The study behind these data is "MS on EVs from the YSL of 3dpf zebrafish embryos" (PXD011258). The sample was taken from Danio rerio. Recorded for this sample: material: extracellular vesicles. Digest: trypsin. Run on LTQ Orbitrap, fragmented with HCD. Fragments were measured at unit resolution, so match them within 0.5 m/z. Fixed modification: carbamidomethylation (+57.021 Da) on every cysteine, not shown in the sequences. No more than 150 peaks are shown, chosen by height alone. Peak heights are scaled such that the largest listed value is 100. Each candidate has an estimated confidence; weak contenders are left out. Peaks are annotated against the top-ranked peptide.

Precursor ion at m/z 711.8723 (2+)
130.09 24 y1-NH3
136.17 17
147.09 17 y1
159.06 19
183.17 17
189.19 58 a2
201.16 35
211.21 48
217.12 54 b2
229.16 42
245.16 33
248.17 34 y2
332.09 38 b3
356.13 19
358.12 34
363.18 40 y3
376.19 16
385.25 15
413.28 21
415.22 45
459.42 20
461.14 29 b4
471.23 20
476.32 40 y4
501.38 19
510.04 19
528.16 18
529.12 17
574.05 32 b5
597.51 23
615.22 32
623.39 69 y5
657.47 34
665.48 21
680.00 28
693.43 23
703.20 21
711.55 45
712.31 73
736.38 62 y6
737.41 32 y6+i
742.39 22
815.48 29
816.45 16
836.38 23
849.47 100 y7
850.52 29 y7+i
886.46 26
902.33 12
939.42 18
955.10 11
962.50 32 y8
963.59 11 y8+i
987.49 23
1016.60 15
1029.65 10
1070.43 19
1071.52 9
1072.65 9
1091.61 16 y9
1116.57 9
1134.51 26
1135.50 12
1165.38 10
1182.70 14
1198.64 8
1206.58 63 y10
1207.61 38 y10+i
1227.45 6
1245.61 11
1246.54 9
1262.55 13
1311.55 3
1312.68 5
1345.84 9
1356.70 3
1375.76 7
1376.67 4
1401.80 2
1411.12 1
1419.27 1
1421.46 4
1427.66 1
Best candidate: SEDELILFIDTK (prob. 99%)
Mods: none; Elemental formula: C64H103N13O23; Matched intensity: 41%; Backbone bonds with an ion: 10 of 11; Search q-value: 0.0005; Protein: Protein GPR108 (gpr108, A0AC58G554); Position in protein: 102-113; Taxon: Danio rerio